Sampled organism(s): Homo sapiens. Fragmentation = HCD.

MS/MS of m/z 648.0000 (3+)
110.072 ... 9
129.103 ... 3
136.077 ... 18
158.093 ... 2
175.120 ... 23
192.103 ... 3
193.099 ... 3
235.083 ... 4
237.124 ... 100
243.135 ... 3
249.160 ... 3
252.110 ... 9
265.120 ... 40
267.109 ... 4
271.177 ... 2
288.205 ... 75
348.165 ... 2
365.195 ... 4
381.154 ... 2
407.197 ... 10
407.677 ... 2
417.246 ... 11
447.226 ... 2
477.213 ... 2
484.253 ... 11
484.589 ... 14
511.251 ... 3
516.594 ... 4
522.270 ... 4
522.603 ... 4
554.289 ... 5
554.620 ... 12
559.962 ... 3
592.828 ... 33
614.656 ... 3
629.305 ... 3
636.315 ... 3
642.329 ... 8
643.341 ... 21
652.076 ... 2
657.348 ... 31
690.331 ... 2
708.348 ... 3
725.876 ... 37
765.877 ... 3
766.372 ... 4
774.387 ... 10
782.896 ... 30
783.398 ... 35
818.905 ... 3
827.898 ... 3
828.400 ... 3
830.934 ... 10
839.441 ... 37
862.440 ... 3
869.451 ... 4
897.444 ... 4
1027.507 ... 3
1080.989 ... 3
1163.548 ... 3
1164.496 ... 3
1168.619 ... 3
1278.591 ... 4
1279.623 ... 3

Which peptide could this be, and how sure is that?
TYLNHEGQLSRPEELR
Est. probability: 0.99

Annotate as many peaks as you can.
110.072 -> immonium H, 136.077 -> immonium Y, 158.093 -> y1-NH3, 175.120 -> y1, 237.124 -> a2, 243.135 -> internal EL, 252.110 -> internal NH, 265.120 -> b2, 267.109 -> internal HE, 271.177 -> y2-NH3, 288.205 -> y2, 365.195 -> internal LNH, 381.154 -> internal NHE, 417.246 -> y3, 522.270 -> y13+++, 522.603 -> y13+++ M+1, 559.962 -> y14+++, 592.828 -> y10++, 629.305 -> b5, 642.329 -> precursor-NH3+++, 643.341 -> y5, 657.348 -> y11++, 725.876 -> y12++, 774.387 -> y13-NH3++, 782.896 -> y13++, 783.398 -> y13++ M+1, 827.898 -> b14++, 828.400 -> b14++ M+1, 830.934 -> y14-NH3++, 839.441 -> y14++, 869.451 -> y7-NH3